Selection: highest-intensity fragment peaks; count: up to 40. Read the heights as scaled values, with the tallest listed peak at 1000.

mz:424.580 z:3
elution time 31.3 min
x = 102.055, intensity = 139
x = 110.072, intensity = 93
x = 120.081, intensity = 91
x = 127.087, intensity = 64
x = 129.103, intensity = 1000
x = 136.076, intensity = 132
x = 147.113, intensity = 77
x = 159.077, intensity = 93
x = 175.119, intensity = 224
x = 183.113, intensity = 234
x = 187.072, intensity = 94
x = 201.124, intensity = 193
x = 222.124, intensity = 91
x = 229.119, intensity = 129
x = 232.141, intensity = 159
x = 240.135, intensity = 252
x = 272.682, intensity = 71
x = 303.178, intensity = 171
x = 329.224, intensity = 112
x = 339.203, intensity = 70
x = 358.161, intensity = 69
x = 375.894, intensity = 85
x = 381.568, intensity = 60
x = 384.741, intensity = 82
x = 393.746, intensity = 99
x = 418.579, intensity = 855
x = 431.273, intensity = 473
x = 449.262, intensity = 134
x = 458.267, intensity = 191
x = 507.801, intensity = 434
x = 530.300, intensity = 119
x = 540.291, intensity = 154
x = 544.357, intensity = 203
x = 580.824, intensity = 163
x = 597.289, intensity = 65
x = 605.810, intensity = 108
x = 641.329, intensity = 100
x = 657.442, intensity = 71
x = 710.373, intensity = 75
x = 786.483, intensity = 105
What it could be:
- EKVEELIKQR, fairly high
Mods: none
Chemical formula: C55H98N16O18
Monoisotopic mass: 1270.7245 Da
Intensity explained: 60%
Bond coverage: 9 of 9
Protein's organism: Homo sapiens
Measured neutral mass: 1270.718 Da
Order not fixed by the main ion series: none
Fragment annotation: 175.12: y1 | 303.18: y2 | 431.27: y3 | 544.36: y4 | 272.68: y4^2 | 657.44: y5 | 329.22: y5^2 | 786.48: y6 | 393.75: y6^2 | 458.27: y7^2 | 507.80: y8^2 | 381.57: y9^3 | 384.74: y6-18^2 | 449.26: y7-18^2 | 240.14: b2-18 | 339.20: b3-18 | 597.29: b5-18 | 710.37: b6-18 | 102.06: a1 | 418.58: parent-18^3 | 201.12: internal-VE-28 | 229.12: internal-VE | 358.16: internal-VEE

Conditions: Species: Homo sapiens. Recorded for this sample: strain: K562; material: nuclear fraction; extract: total protein; method: nanoLC-MS/MS Q Exactive Plus, data-dependent. Digestion of the proteins employed trypsin. Which fragmentation method? HCD.